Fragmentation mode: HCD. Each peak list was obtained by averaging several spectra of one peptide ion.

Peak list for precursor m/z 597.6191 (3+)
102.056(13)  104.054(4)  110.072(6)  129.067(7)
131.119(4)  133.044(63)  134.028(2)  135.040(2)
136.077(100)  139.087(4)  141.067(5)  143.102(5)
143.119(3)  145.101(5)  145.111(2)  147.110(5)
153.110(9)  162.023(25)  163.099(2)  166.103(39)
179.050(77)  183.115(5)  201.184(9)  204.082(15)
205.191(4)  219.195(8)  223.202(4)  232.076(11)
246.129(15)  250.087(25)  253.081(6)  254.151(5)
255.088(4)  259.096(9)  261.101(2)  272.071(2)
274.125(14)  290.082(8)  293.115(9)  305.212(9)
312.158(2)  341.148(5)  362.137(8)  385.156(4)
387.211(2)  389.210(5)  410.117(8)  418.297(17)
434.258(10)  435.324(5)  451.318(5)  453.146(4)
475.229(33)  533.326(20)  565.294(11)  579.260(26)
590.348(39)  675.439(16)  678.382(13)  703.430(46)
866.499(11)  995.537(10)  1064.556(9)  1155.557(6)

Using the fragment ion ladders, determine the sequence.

Converting the precursor at m/z 597.6191 (3+) to neutral mass gives 1789.835 Da.

The y series goes from the C-terminus, and its starting value is water plus a proton (19.018):
y 179.050: +160.032 = a gap that could be C + G
y 250.087: +71.037 = A
y 410.117: +160.030 = a gap that could be C + G
Last y -> MH+ (whole peptide): 1380.73 = residues not identified by this step

b ladder, read from the N-terminal end, beginning with a proton (1.007):
b1 418.297: +417.290 = L/I with the terminal +304.21
b2 533.326: +115.029 = D
b3 590.348: +57.022 = G
b4 703.430: +113.082 = L/I
b5 866.499: +163.069 = Y
b6 995.537: +129.038 = E
b 1155.557: +160.020 = a gap that could be C + G

Across the two ladders, b 1155.557 to the complement of y 410.117: 226.18 = a mass that would fit L/I + L/I

Combined: (itraq8)-LDGLYE[160.020][226.18][160.030]A[160.032]. These steps give only the mass of each gap. Each L may be isoleucine.

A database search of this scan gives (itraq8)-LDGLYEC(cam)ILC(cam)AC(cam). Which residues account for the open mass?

160.020 = C(cam) (calculated 160.031)
226.18 = IL (calculated 226.168)
160.030 = C(cam) (calculated 160.031)
160.032 = C(cam) (calculated 160.031)
The whole peptide comes to 1789.836 Da, against 1789.835 measured.

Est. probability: 0.99
Fragment ions:
- 102.06: immonium E
- 133.04: immonium C(cam)
- 136.08: immonium Y
- 179.05: y1
- 232.08: y2-H2O
- 246.13: C(cam)I-CO internal
- 250.09: y2
- 272.07: EC(cam)-H2O internal
- 274.13: C(cam)I internal
- 290.08: EC(cam) internal
- 293.12: YE internal
- 305.21: tag ion
- 387.21: C(cam)IL internal
- 410.12: y3
- 418.30: b1
- 453.15: YEC(cam) internal
- 533.33: b2
- 590.35: b3
- 675.44: a4
- 703.43: b4
- 866.50: b5
- 995.54: b6
- 1155.56: b7